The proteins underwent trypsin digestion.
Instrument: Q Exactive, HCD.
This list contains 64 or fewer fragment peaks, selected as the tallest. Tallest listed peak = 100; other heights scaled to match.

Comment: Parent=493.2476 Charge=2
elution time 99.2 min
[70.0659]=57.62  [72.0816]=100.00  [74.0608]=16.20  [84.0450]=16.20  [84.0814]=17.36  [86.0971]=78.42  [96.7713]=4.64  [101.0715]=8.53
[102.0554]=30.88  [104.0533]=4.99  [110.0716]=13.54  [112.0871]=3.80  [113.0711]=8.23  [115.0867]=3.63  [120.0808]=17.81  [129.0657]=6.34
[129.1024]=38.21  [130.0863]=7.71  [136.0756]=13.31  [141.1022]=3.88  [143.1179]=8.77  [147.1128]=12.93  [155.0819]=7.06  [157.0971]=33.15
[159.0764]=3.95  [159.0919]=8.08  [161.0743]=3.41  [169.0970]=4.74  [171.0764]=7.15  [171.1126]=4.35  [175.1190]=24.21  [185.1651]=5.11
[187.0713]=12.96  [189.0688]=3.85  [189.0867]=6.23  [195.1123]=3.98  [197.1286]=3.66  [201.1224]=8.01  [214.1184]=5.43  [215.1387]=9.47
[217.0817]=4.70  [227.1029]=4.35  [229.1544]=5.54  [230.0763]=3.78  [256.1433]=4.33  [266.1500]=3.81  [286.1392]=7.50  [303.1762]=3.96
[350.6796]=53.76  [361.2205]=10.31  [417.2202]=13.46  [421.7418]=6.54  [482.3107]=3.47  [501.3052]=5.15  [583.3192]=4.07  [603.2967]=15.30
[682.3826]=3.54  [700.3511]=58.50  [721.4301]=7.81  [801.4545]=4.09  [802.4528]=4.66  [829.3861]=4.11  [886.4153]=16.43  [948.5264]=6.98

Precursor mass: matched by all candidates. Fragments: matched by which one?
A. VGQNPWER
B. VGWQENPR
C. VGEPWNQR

Best fit: C
Matched fragment ions of the b and y series: 4 for A, 4 for B and 10 for C.

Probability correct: 99%
Assigned peaks:
immonium P	70.07
immonium V	72.08
immonium E-H2O	84.05
immonium Q	101.07
immonium E	102.06
immonium R-NH3	112.09
a2	129.10
b2	157.10
int GE-CO	159.08
immonium W	159.09
y1	175.12
int GE	187.07
int EP	227.10
b3	286.14
y2	303.18
y5^2+	350.68
y3	417.22
y4	603.30
y5	700.35
y6	829.39
y7	886.42